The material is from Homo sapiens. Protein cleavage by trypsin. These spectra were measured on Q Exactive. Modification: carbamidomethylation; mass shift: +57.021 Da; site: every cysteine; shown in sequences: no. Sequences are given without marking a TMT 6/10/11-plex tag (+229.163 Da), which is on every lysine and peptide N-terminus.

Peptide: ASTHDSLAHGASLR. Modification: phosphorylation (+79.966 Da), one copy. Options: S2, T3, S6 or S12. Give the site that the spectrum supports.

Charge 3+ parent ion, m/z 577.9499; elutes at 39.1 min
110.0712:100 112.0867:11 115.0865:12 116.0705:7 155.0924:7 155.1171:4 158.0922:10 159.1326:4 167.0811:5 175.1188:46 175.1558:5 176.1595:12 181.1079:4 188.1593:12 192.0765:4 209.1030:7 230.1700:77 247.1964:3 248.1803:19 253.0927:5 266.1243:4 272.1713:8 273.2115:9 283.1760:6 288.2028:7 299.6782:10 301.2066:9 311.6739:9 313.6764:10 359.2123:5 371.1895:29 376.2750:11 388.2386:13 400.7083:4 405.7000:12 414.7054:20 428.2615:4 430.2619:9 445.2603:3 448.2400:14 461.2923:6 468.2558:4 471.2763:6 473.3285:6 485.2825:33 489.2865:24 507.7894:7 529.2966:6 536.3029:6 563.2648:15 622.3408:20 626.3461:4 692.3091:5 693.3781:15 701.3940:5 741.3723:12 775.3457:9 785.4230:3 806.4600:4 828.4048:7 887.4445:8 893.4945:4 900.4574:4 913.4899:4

Checked against b6^2+ at 414.7054 and b6 at 828.4048: S12 fits, no fit for S6. ion(s): b5^2+ at 371.1895, b6^2+ at 414.7054 and b3 at 489.2865 | fits: S12 | does not fit: T3. The ions b5^2+ at 371.1895, b6^2+ at 414.7054 and b3 at 489.2865 fit S12 and not S2. The modification resides on S12; written in full, ASTHDSLAHGAS[Phospho]LR.

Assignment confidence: 99%
Interpreted peaks: 110.0712 [imm(H)], 230.1700 [tag ion], 175.1188 [y1], 485.2825 [y5-H3PO4], 371.1895 [b5^2+], 489.2865 [b3], 622.3408 [y6-H3PO4], 414.7054 [b6^2+], 693.3781 [y7-H3PO4], 388.2386 [b2], 741.3723 [b5], 405.7000 [b6-H2O^2+], 112.0867 [imm(R-NH3)], 313.6764 [b4^2+], 158.0922 [y1-NH3], 311.6739 [y6-H3PO4^2+], 273.2115 [a1], 301.2066 [b1], 288.2028 [y2], 828.4048 [b6], 209.1030 [AH internal], 471.2763 [b3-H2O], 461.2923 [a3], 253.0927 [HD internal], 893.4945 [y9-H3PO4], 266.1243 [AHG internal], 626.3461 [b4], 181.1079 [AH-CO internal], 806.4600 [y8-H3PO4], 428.2615 [y4-H3PO4]